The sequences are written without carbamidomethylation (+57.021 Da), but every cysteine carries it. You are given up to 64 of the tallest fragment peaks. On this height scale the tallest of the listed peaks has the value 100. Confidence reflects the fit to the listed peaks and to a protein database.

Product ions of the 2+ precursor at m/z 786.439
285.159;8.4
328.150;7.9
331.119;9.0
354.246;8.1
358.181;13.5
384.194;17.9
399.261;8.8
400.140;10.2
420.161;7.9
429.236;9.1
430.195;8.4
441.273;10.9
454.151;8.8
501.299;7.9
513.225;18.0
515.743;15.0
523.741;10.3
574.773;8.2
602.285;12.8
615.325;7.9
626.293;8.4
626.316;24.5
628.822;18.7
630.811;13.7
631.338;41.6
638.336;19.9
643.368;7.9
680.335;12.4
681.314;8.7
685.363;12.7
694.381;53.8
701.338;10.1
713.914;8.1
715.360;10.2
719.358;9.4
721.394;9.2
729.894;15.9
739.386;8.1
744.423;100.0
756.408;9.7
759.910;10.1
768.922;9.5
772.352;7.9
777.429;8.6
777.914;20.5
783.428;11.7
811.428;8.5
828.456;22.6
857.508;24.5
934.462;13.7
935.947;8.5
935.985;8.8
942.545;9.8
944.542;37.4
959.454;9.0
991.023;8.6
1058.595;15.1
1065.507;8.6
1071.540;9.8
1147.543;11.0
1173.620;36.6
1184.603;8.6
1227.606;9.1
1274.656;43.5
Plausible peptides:
1. IALTDNSIIDQALGK - 0.99
Mods: none; Bonds covered: 10 of 14; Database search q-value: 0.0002; Precursor neutral mass: 1570.863 Da; Stretches of unproven order: D10-Q11, A12-K15
Ions assigned:
- 631.338: y6
- 744.423: y7
- 857.508: y8
- 944.542: y9
- 1058.595: y10
- 1173.620: y11
- 1274.656: y12
- 694.381: y13^2
- 729.894: y14^2
- 399.261: b4
- 715.360: b7
- 828.456: b8
- 1184.603: b11
- 628.822: y12-H2O^2
- 685.363: y13-H2O^2
- 721.394: y14-NH3^2
- 811.428: b8-NH3
- 777.429: p-H2O^2
- 777.914: p-NH3^2
- 429.236: int. SIID
- 430.195: int. DNSI

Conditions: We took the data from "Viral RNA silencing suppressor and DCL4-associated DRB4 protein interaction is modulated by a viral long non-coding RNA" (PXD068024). Species of origin: Nicotiana benthamiana. Conditions of this sample: material: leaf; treatment: TurboID-EYFP-p14 (bait); extract: streptavidin enrichment of biotinylated proteins; dose: 200 µM biotin; time: 40 h post-infiltration plus 6 h biotin; method: timsTOF Pro 2, DDA. The proteins had been digested by trypsin.